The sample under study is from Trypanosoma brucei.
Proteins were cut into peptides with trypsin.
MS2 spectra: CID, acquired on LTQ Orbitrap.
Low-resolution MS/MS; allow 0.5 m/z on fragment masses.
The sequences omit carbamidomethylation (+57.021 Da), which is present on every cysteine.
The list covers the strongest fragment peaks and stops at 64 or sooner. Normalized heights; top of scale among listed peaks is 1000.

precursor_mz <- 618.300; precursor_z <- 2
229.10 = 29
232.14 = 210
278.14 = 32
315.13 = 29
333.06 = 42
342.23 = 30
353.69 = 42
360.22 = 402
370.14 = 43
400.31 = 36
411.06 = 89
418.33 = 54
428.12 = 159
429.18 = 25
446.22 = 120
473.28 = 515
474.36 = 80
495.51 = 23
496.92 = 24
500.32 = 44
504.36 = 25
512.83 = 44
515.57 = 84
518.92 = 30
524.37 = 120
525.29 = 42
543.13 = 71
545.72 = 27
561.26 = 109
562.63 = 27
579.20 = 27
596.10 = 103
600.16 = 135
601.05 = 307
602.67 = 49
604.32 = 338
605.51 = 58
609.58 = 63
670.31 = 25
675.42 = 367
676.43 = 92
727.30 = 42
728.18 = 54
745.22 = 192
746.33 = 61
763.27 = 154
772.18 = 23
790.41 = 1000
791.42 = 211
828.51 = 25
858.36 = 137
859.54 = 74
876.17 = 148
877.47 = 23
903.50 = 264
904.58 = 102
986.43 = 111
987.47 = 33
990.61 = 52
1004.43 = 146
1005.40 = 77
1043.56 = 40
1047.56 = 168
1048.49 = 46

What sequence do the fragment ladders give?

The neutral mass is 1234.585 Da for the 2+ precursor at m/z 618.300.

The y series goes from the C-terminus, and its starting value is water plus a proton (19.018):
y2 232.14: +213.12 = maybe G + R, or N + V; order not shown
y3 360.22: +128.08 = K/Q
y4 473.28: +113.06 = L/I
y5 604.32: +131.04 = M
y6 675.42: +71.10 = A
y7 790.41: +114.99 = D
y8 903.50: +113.09 = L/I
y9 990.61: +87.11 = S
y10 1047.56: +56.95 = G
Subtract the last y ion from the whole peptide (MH+): 188.03 = maybe G + M, or S + T; order not shown

b series, reading in from the N-terminus, initial value a proton (1.007):
b? 333.06: +332.05 = an unassigned stretch
b? 446.22: +113.16 = L/I
b? 561.26: +115.04 = D
b? 763.27: +202.01 = maybe A + M, or D + S, or T + T; order not shown
b? 1004.43: +241.16 = maybe K/Q + L/I; order not shown
Subtract the last b ion from the whole peptide (MH+, less water): 213.15 = maybe G + R, or N + V; order not shown

These singly charged ions give only part of the sequence: <gap 188.03>GSLDAML(K/Q)<gap 213.12>. Any L could be I.

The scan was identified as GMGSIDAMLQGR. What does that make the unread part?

Gap 188.03 -> GM (188.062)
Gap 213.12 -> GR (213.123)
Whole peptide: calculated 1234.580 Da, measured 1234.585.

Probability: 99%
Interpreted peaks:
y2: 232.14
b4-H2O: 315.13
b4: 333.06
y3-H2O: 342.23
y3: 360.22
b5-H2O: 428.12
b5: 446.22
y4: 473.28
y4 M+1: 474.36
y10^2: 524.37
b6: 561.26
y5: 604.32
y5 M+1: 605.51
y6: 675.42
y6 M+1: 676.43
b8-H2O: 745.22
b8-H2O M+1: 746.33
b8: 763.27
y7: 790.41
y7 M+1: 791.42
b9-H2O: 858.36
b9-H2O M+1: 859.54
y8: 903.50
y8 M+1: 904.58
b10-H2O: 986.43
y9: 990.61
b10: 1004.43
b10 M+1: 1005.40
b11-H2O: 1043.56
y10: 1047.56
y10 M+1: 1048.49